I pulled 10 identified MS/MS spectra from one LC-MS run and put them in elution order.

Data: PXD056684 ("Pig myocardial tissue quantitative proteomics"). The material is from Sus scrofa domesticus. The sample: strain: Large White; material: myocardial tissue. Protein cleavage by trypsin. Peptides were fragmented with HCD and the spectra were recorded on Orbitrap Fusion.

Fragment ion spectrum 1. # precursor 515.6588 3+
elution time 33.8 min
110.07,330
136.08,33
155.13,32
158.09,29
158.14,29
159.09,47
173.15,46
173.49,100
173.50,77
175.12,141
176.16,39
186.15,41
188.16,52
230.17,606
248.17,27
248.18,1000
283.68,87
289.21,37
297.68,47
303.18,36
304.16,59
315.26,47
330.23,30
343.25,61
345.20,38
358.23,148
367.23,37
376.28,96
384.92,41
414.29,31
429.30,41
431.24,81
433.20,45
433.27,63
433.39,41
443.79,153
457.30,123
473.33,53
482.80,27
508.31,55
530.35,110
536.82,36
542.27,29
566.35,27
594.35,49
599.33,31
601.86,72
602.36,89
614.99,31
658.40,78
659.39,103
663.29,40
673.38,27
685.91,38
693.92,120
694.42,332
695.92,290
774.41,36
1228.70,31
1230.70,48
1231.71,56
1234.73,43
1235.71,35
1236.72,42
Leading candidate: [+229.1629]-IAK[+229.1629]DEGPK[+229.1629] (90%)
Chemical formula: C61[13C]12H124N13[15N]3O19
Theoretical neutral mass: 1543.9542 Da
Protein: ADP/ATP translocase (SLC25A4, A0A4X1VRN7)
Residues: 261-268
Annotation: 230.17 = tag ion, 315.26 = a1, 343.25 = b1, 376.28 = y1, 414.29 = b2, 443.79 = b4^2, 473.33 = y2, 508.31 = b5^2, 530.35 = y3, 536.82 = b6^2, 601.86 = y7^2, 602.36 = y7^2 iso1, 659.39 = y4, 774.41 = y5

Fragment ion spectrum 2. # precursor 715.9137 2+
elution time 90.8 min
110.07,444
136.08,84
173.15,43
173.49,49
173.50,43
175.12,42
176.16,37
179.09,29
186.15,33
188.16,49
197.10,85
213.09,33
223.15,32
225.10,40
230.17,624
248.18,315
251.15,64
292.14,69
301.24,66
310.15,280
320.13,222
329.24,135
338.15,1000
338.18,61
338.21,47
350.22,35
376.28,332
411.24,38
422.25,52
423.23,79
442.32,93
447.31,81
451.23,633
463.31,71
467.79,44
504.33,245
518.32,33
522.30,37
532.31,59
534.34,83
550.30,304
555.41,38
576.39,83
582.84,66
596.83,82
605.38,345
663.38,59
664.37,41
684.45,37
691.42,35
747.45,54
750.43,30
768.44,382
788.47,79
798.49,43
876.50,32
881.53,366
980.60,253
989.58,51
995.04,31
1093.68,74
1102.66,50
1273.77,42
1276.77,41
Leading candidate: [+42.0106]-ASHLVLYTGAK[+229.1629] (99%)
Chemical formula: C63[13C]4H108N15[15N]O18
Theoretical neutral mass: 1429.8132 Da
Annotation: 110.07 = imm. H, 136.08 = imm. Y, 197.10 = internal-SH-28, 223.15 = internal-HL-28, 225.10 = internal-SH, 230.17 = tag ion, 251.15 = internal-HL, 310.15 = a3, 320.13 = b3-18, 338.15 = b3, 338.18 = internal-SHL, 350.22 = internal-HLV, 376.28 = y1, 423.23 = a4, 447.31 = y2, 451.23 = b4, 504.33 = y3, 522.30 = a5, 550.30 = b5, 605.38 = y4, 663.38 = b6, 750.43 = y5-18, 768.44 = y5, 881.53 = y6, 980.60 = y7, 1093.68 = y8
Probably mixed in: [+229.1629]-VIIENVGTK[+229.1629], 2+, precursor 715.95. Ions: 442.32 = b2, 534.34 = y3, 555.41 = b3, 684.45 = b4, 747.45 = y5, 798.49 = b5, 876.50 = y6, 989.58 = y7, 1102.66 = y8

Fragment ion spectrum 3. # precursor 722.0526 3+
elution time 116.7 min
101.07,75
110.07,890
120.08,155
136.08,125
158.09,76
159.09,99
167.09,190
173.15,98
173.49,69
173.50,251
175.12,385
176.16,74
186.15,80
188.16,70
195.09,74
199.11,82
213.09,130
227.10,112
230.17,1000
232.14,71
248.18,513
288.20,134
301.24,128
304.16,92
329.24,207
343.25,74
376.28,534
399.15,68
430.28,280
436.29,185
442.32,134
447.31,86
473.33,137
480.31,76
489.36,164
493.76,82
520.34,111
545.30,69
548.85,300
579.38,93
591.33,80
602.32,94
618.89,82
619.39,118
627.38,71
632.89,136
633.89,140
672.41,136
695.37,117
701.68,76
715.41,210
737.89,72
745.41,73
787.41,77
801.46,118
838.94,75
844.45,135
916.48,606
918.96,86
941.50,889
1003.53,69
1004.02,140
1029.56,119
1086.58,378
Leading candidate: [+229.1629]-VLTEEDIGHPEIGDAIAR (99%)
Chemical formula: C91[13C]4H155N24[15N]O32
Theoretical neutral mass: 2163.1375 Da
Annotation: 110.07 = imm. H, 158.09 = y1-17, 167.09 = internal-GH-28, 175.12 = y1, 195.09 = internal-GH, 199.11 = internal-PE-28, 227.10 = internal-PE, 230.17 = tag ion, 301.24 = a1, 329.24 = b1, 430.28 = y4, 442.32 = b2, 545.30 = y5, 602.32 = y6, 672.41 = b4, 715.41 = y7, 801.46 = b5, 844.45 = y8, 916.48 = b6, 941.50 = y9, 1029.56 = b7, 1086.58 = b8

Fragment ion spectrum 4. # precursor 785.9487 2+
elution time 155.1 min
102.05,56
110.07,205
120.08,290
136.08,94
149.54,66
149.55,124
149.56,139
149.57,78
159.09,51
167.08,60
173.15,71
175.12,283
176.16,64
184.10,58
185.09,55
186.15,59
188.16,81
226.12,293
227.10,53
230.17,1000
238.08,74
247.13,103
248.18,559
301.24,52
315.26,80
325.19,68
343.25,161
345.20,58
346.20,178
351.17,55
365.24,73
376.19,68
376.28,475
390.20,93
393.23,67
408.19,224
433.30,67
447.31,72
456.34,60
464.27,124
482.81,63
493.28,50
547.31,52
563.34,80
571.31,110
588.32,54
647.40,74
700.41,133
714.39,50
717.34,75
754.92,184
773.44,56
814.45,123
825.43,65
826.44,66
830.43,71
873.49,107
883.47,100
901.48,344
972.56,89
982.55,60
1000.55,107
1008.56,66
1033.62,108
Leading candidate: [+229.1629]-YAVFDLAEGK[+229.1629] (99%)
Chemical formula: C68[13C]8H117N13[15N]2O20
Theoretical neutral mass: 1569.8808 Da
Annotation: 102.05 = imm. E, 120.08 = imm. F, 136.08 = imm. Y, 230.17 = tag ion, 365.24 = a1, 376.28 = y1, 393.23 = b1, 433.30 = y2, 464.27 = b2, 563.34 = b3, 825.43 = b5, 826.44 = b5 iso1, 1008.56 = y7

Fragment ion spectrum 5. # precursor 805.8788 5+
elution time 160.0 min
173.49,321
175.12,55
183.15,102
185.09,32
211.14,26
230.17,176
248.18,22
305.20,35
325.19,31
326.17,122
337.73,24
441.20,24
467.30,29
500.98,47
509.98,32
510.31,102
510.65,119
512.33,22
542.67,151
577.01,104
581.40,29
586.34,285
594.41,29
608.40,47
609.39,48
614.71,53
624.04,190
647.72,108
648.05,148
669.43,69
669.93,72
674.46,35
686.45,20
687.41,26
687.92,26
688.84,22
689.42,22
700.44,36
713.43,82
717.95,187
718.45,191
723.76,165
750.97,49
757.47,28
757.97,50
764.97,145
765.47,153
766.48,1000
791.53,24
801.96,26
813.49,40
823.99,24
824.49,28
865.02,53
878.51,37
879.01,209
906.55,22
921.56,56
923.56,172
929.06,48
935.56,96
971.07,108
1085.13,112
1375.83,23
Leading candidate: [+229.1629]-SK[+229.1629]PSK[+229.1629]PSEPMLALDPIDPPGK[+229.1629]PIPLNITR (99%)
Chemical formula: C172[13C]16H314N40[15N]4O49S
Theoretical neutral mass: 4024.3570 Da
Annotation: 175.12 = y1, 183.15 = internal-PI-28, 185.09 = internal-PS, 211.14 = internal-PI, 230.17 = tag ion, 325.19 = internal-PLN, 326.17 = internal-LDP, 337.73 = b2^2, 441.20 = internal-DPID, 467.30 = b7^3, 510.31 = b8^3, 510.65 = b8^3 iso1, 542.67 = b9^3, 586.34 = b10^3, 608.40 = b5^2, 609.39 = internal-PPGK[+229.1629], 624.04 = b11^3, 647.72 = b12^3, 648.05 = b12^3 iso1, 669.43 = y10^2, 669.93 = y10^2 iso1, 674.46 = b2, 700.44 = b7^2, 713.43 = y6, 717.95 = y11^2, 718.45 = y11^2 iso1, 723.76 = b14^3, 757.47 = y12-18^2, 757.97 = y12-17^2, 764.97 = b8^2, 765.47 = b8^2 iso1, 766.48 = y12^2, 813.49 = b9^2, 823.99 = y13^2, 824.49 = y13^2 iso1, 879.01 = b10^2, 906.55 = y8-17, 923.56 = y8, 929.06 = y15^2, 935.56 = b11^2, 971.07 = b12^2, 1085.13 = b14^2

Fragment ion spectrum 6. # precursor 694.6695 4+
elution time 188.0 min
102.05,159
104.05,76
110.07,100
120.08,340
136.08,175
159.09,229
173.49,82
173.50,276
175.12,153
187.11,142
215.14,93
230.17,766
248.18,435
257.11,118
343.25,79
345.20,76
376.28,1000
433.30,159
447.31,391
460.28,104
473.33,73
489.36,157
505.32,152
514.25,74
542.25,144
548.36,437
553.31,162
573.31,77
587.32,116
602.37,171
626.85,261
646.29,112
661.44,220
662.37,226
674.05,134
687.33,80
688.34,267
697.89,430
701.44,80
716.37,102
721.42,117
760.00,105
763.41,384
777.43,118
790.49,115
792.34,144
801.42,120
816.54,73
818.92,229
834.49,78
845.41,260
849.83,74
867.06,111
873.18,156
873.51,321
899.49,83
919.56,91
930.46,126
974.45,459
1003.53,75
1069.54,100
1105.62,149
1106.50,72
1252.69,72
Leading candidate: [+229.1629]-DIDDLELTLAK[+229.1629]VEK[+229.1629]EK[+229.1629] (99%)
Chemical formula: C113[13C]16H219N23[15N]4O38
Theoretical neutral mass: 2774.6453 Da
Annotation: 102.05 = imm. E, 230.17 = tag ion, 345.20 = b1, 376.28 = y1, 505.32 = y2, 573.31 = b3, 688.34 = b4, 760.00 = y7^2, 801.42 = b5, 816.54 = y8^2, 834.49 = b11-18^2, 867.06 = y9^2, 930.46 = b6

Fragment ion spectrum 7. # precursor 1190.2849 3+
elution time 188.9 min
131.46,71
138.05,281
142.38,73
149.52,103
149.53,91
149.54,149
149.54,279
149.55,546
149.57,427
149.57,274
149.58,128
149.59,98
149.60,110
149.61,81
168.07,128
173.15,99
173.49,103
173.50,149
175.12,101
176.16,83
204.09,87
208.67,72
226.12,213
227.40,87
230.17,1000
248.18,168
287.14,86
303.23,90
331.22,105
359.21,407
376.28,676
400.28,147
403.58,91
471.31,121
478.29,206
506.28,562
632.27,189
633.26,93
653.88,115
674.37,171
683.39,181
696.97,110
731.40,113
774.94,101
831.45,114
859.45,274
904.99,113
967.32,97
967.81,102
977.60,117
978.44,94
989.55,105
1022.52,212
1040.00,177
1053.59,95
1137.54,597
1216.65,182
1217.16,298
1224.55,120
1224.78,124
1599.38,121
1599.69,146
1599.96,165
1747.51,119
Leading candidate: [+229.1629]-EFPAGQYDPQTGAGLVC[+57.0215]IEELSK[+229.1629]EDK[+229.1629] (99%)
Chemical formula: C149[13C]12H253N34[15N]3O51S
Theoretical neutral mass: 3567.8376 Da
Annotation: 226.12 = internal-PAG, 230.17 = tag ion, 331.22 = a1, 359.21 = b1, 376.28 = y1, 478.29 = a2, 506.28 = b2, 632.27 = internal-PAGQYD, 653.88 = y7^2, 674.37 = b4, 731.40 = b5, 774.94 = y9^2, 831.45 = a6, 859.45 = b6, 977.60 = y4, 989.55 = y13^2, 1022.52 = b7, 1053.59 = y15^2, 1137.54 = b8, 1216.65 = y18^2, 1217.16 = y18^2 iso1

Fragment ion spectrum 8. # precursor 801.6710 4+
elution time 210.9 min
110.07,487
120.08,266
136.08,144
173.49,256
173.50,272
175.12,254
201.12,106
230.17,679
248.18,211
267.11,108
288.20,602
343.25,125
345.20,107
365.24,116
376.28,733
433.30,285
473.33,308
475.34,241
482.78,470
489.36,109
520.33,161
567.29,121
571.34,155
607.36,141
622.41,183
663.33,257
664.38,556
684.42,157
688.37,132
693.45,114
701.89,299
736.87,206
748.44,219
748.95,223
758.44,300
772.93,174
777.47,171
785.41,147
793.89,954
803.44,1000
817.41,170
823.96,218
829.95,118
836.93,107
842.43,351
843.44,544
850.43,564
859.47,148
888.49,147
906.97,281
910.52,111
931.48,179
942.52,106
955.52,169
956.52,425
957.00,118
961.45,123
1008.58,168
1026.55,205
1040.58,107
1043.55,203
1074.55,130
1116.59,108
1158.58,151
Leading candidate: [+229.1629]-DK[+229.1629]FDSC[+57.0215]NFNLIVHEAIGPGDLDLR (99%)
Chemical formula: C136[13C]8H225N35[15N]2O43S
Theoretical neutral mass: 3202.6487 Da
Annotation: 110.07 = imm. H, 120.08 = imm. F, 175.12 = y1, 230.17 = tag ion, 288.20 = y2, 345.20 = b1, 482.78 = b4^2, 663.33 = b7^2, 736.87 = b8^2, 785.41 = y7, 793.89 = b9^2, 842.43 = y8, 850.43 = b10^2, 906.97 = b11^2, 955.52 = y9, 1026.55 = y10

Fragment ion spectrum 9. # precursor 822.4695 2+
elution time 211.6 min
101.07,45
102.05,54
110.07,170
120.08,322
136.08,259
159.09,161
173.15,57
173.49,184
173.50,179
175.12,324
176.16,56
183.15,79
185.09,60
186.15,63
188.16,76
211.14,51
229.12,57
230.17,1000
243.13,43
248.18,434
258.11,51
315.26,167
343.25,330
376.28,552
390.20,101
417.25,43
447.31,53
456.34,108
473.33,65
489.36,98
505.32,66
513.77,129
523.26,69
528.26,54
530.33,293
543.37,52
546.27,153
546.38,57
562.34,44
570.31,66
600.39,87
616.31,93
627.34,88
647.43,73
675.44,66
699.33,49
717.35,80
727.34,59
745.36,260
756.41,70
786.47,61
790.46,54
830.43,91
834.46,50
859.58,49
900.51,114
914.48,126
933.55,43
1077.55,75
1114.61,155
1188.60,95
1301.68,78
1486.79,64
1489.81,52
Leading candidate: [+229.1629]-LISGWNVDILER (99%)
Chemical formula: C72[13C]4H123N18[15N]O21
Theoretical neutral mass: 1642.9245 Da
Protein: Myomesin-3 (MYOM3, A0A4X1VZ22)
Residues: 1168-1179
Annotation: 102.05 = imm. E, 159.09 = imm. W, 175.12 = y1, 230.17 = tag ion, 315.26 = a1, 343.25 = b1, 417.25 = y3, 456.34 = b2, 513.77 = y8-18^2, 530.33 = y4, 543.37 = b3, 600.39 = b4, 786.47 = b5, 900.51 = b6, 1114.61 = b8, 1188.60 = y10, 1301.68 = y11

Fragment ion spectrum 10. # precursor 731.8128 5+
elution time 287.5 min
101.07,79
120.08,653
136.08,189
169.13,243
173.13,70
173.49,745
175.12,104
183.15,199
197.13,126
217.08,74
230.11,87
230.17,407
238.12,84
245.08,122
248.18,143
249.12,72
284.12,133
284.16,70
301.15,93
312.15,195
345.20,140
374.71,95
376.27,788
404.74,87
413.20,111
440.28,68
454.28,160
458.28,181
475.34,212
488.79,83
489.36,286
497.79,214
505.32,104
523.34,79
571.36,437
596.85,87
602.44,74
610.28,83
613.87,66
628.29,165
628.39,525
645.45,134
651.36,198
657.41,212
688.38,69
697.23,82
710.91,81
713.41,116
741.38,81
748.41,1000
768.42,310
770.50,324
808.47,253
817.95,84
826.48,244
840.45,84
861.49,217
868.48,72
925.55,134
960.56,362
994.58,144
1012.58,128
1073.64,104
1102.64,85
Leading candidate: [+229.1629]-DLLGPTVSLTQAAFTPIPVDTSQIVLPPHLER (90%)
Chemical formula: C164[13C]4H273N40[15N]O49
Theoretical neutral mass: 3654.0235 Da
Annotation: 101.07 = imm. Q, 120.08 = imm. F, 169.13 = internal-PV-28, 175.12 = y1, 197.13 = internal-PV, 217.08 = internal-DT, 230.11 = internal-TQ, 230.17 = tag ion, 249.12 = internal-FT, 301.15 = internal-TQA, 312.15 = internal-PVD, 345.20 = b1, 374.71 = y6^2, 413.20 = internal-PVDT, 458.28 = b2, 571.36 = b3, 628.29 = internal-PVDTSQ, 628.39 = b4, 651.36 = y5, 748.41 = y6, 808.47 = b6-18, 826.48 = b6, 861.49 = y7, 925.55 = b7, 960.56 = y8, 994.58 = b8-18, 1012.58 = b8, 1073.64 = y9